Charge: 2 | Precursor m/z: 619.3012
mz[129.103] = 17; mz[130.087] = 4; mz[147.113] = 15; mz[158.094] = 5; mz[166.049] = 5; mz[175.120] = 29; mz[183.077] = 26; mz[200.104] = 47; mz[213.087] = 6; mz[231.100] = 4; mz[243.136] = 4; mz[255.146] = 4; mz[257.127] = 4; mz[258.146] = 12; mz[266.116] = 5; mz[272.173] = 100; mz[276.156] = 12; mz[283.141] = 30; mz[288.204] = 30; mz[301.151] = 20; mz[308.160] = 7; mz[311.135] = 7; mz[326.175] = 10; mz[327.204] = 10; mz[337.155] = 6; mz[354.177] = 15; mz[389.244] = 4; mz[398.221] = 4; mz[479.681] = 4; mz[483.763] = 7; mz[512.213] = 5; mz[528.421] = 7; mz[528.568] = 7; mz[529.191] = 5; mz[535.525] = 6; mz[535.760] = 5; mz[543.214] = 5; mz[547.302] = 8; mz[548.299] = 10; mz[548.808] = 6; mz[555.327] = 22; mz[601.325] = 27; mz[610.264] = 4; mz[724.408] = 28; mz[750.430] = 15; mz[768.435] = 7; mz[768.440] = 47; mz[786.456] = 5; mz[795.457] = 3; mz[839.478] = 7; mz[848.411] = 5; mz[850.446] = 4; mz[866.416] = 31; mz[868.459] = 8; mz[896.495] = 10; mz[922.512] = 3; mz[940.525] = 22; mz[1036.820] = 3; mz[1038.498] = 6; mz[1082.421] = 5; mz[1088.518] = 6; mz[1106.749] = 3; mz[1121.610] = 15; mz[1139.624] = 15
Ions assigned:
175.12 y1 +R
866.42 y6
301.15 b3 +TAQ
158.09 y1-NH3
848.41 y6-H2O
283.14 b3-H2O
354.18 b4-H2O
Possible peptides:
  TAQARDEQYR 50%
  ETVQEFDLEK 25%

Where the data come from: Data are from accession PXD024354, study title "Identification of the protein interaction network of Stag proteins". The sample was sourced from Homo sapiens. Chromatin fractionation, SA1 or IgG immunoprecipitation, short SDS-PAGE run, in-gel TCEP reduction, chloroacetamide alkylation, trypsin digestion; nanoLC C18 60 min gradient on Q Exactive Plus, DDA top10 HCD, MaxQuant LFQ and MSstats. Conditions of this sample: strain: HCT116 RAD21-mAID-mClover OsTIR1; material: chromatin-bound protein immunoprecipitate. Proteins were cut into peptides with trypsin. The software merged each recognised isotope cluster into one peak at charge 1.